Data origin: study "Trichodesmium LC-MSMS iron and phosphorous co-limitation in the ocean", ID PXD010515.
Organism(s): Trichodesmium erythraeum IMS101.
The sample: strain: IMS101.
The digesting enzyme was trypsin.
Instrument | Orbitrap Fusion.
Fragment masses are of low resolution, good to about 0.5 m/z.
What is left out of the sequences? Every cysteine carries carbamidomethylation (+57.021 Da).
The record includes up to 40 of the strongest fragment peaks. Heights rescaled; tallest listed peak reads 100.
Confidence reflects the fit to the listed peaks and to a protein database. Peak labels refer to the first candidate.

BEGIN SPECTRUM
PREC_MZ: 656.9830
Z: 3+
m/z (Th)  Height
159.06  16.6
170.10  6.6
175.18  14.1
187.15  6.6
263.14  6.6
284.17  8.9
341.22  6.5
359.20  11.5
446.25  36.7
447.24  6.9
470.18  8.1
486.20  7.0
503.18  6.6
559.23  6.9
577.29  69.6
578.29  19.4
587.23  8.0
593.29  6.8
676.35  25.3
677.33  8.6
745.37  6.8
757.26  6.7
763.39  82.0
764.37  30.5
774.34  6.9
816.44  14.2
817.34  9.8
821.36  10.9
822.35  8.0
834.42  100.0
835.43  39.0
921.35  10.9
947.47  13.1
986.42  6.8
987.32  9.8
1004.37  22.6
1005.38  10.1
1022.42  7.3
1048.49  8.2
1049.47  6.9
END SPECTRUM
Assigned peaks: 159.06 (imm. W), 175.18 (y(1)), 284.17 (b(2)-NH3), 341.22 (y(3)-H2O), 359.20 (y(3)), 446.25 (y(4)), 447.24 (y(4) M+1), 486.20 (b(4)-NH3), 503.18 (b(4)), 577.29 (y(5)), 578.29 (y(5) M+1), 587.23 (b(5)-NH3), 676.35 (y(6)), 677.33 (y(6) M+1), 745.37 (y(7)-H2O), 763.39 (y(7)), 764.37 (y(7) M+1), 774.34 (b(7)-H2O), 816.44 (y(8)-H2O), 834.42 (y(8)), 835.43 (y(8) M+1), 921.35 (b(8)), 947.47 (y(9)), 1004.37 (b(9)-H2O), 1005.38 (b(9)-H2O M+1), 1022.42 (b(9)), 1048.49 (y(10)), 1049.47 (y(10) M+1)
Match: WNSDTSTETIASVMSALR (confident, 99%)
Matched intensity: 87% | Backbone bonds with an ion: 10 of 17 | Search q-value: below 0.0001 | Taxon: Trichodesmium erythraeum | Residues whose order the peaks leave open: W1-D4, T5-E8, A16-L17